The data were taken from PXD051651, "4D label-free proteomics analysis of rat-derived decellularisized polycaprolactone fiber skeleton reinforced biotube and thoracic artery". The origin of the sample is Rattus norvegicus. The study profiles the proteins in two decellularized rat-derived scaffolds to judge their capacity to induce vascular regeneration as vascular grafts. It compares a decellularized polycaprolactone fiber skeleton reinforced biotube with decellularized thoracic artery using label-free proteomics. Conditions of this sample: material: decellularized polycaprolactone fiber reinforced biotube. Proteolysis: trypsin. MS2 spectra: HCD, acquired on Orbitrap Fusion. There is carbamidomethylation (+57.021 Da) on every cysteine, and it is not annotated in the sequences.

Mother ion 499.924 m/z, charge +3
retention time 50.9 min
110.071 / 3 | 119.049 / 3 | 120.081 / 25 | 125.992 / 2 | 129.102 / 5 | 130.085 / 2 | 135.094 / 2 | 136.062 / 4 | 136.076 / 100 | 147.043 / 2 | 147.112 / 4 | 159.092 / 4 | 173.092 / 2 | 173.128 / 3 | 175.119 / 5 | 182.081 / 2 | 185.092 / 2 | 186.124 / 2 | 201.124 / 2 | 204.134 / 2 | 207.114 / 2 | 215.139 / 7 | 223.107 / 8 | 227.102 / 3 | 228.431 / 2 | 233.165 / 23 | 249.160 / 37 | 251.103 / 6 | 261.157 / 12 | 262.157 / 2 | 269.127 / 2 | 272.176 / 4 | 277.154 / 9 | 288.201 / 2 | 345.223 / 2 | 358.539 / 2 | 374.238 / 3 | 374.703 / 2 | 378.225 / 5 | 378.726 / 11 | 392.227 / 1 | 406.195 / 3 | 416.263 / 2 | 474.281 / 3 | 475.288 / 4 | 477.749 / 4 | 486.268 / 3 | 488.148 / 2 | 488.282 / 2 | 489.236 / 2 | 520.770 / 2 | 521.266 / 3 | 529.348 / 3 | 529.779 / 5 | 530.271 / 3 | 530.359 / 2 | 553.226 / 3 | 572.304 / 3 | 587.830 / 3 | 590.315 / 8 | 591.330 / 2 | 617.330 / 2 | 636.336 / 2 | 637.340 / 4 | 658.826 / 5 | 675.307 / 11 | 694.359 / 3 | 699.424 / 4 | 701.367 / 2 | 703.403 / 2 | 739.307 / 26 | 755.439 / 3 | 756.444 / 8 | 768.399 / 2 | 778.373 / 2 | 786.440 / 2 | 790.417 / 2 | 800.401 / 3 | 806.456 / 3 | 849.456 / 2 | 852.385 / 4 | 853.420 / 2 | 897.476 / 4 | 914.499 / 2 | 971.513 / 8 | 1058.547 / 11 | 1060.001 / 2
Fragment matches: 147.112 is y1; 204.134 is y2; 261.157 is y3; 374.238 is y4; 475.288 is y5; 590.315 is y6; 703.403 is y7; 786.440 is y8; 914.499 is y9; 971.513 is y10; 486.268 is y10²⁺; 1058.547 is y11; 529.779 is y11²⁺; 277.154 is b2; 129.102 is y1-H2O; 130.085 is y1-NH3; 186.124 is y2-H2O; 572.304 is y6-H2O; 897.476 is y9-NH3; 477.749 is y10-NH3²⁺; 520.770 is y11-H2O²⁺; 521.266 is y11-NH3²⁺; 249.160 is a2; 215.139 is internal-TL; 223.107 is internal-YS-CO; 251.103 is internal-YS; 269.127 is internal-GQT[-18.0106]; 136.076 is imm(Y)
Interpretation: YLYSGQT[-18.0106]LDTLGGK
Probability correct: 0.90
Competing matches: none
Mods: dehydration on T7
Theoretical neutral mass: 1496.7511 Da
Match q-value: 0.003
Protein: Transforming growth factor-beta-induced protein ig-h3 (Tgfbi, D4A8G5)
Protein positions: 448-461
Residues whose order the peaks leave open: Y1-L2